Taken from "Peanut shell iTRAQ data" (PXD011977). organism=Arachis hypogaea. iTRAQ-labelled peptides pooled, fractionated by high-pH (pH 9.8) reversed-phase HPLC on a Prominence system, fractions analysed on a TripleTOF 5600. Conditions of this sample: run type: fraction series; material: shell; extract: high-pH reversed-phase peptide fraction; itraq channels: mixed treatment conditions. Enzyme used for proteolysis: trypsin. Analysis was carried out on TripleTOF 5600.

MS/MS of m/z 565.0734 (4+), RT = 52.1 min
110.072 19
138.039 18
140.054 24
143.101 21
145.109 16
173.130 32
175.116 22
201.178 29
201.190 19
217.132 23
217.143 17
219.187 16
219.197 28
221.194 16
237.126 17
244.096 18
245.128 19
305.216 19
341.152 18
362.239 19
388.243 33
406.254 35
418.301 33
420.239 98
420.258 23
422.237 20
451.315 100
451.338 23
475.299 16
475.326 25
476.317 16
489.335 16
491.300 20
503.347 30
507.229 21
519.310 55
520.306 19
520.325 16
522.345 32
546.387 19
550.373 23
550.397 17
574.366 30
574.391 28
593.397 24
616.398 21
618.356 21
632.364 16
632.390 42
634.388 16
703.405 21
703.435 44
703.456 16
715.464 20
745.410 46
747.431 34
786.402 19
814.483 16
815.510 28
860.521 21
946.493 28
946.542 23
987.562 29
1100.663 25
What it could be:
1. (+304.21)-LGVEVQGLPFFDTVK(+304.21) (confident, 99%)
Molecular formula: C92[13C]14H169N23[15N]2O28 | Matched intensity: 23% | Bonds covered: 8 of 14 | Taxon: Arachis hypogaea
Ion assignments:
mz,ion
305.216,tag ion
418.301,b1
451.315,y1
475.326,b2
507.229,int PFFD
546.387,a3
550.397,y2
574.391,b3
634.388,y3-NH3
703.435,b4
987.562,b7
1100.663,b8